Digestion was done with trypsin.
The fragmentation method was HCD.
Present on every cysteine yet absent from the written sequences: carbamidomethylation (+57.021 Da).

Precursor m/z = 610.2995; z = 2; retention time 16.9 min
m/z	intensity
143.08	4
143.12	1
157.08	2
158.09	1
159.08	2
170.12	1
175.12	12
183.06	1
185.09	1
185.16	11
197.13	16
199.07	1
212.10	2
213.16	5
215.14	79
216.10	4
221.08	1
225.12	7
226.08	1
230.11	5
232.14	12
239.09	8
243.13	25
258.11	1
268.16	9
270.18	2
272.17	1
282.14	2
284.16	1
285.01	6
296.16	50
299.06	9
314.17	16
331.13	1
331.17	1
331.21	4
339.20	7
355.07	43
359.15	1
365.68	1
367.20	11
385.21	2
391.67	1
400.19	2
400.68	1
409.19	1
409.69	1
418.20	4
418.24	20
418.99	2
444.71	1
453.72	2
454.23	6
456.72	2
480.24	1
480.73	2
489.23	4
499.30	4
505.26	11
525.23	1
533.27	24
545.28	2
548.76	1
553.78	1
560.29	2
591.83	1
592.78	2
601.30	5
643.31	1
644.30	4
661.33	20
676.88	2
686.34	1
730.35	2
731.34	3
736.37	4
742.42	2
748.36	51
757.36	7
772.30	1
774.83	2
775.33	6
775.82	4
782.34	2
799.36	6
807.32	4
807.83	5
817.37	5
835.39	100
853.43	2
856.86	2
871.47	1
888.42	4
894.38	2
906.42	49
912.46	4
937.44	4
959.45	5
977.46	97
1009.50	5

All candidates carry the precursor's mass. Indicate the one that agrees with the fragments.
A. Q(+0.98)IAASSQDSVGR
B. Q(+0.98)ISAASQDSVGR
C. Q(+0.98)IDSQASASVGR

Best fit: A
The b and y ions that match come to 17 for A, 11 for B and 7 for C.

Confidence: high
Matched peaks:
835.39: y8+
977.46: y10+
215.14: a2+
748.36: y7+
296.16: b3-H2O+
906.42: y9+
243.13: b2+
533.27: y5+
418.24: y4+
661.33: y6+
314.17: b3+
175.12: y1+
232.14: y2+
367.20: b4-H2O+
225.12: b2-H2O+
454.23: b5-H2O+
959.45: y10-H2O+
230.11: internal AAS
601.30: precursor-H2O++
143.08: internal AA
331.21: y3+
489.23: y10++
216.10: internal SQ
644.30: y6-NH3+
418.20: y8++
888.42: y9-H2O+
212.10: internal AAS-H2O
159.08: internal AS
385.21: b4+
453.72: y9++
730.35: y7-H2O+
444.71: y9-H2O++
331.13: internal SQD
158.09: y1-NH3+
331.17: y6++
409.19: y8-H2O++
359.15: internal DSVG
365.68: y7-H2O++